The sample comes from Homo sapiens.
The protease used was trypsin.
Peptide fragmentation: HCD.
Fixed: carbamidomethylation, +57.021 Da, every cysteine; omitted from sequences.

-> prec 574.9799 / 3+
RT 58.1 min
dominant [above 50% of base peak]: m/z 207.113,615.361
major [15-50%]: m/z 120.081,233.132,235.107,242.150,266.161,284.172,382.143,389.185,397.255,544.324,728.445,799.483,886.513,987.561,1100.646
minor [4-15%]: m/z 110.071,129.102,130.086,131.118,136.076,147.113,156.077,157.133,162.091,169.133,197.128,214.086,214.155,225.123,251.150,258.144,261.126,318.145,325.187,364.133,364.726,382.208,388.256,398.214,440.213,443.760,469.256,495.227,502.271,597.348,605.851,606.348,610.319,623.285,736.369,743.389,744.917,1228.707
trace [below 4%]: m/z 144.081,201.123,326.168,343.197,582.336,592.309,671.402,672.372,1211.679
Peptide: SFM(ox)LQLTSAIAFLHK
Confidence in the match: confident
Alternative assignments: n/a
Bonds covered: 13 of 14; Protein: Serine/threonine-protein kinase 35 (STK35, Q8TDR2)
Matched peaks:
a2 207.11
y5 615.36
y8 886.51
y9 987.56
y2 284.17
y6 728.45
internal M(ox)LQ 389.19
y4 544.32
y10 1100.65
internal LQ 242.15
F immonium 120.08
y7 799.48
b3 382.14
internal M(ox)L-CO 233.13
y2-H2O 266.16
y3 397.26
b2 235.11
internal M(ox)L 261.13
H immonium 110.07
internal QLT-H2O 325.19
b5 623.29
y11-NH3++ 606.35
y1 147.11
y11-H2O++ 605.85
b4 495.23
internal LH 251.15
b6 736.37
internal AFLH 469.26
b3-CH4SO 318.15
y11 1228.71
y1-H2O 129.10
internal LQ-CO 214.16
y6++ 364.73
y1-NH3 130.09
b3-H2O 364.13
y13++ 744.92
internal M(ox)LQL 502.27
y8++ 443.76
b6-CH4SO 672.37
y12++ 671.40
internal QLT 343.20
y11-NH3 1211.68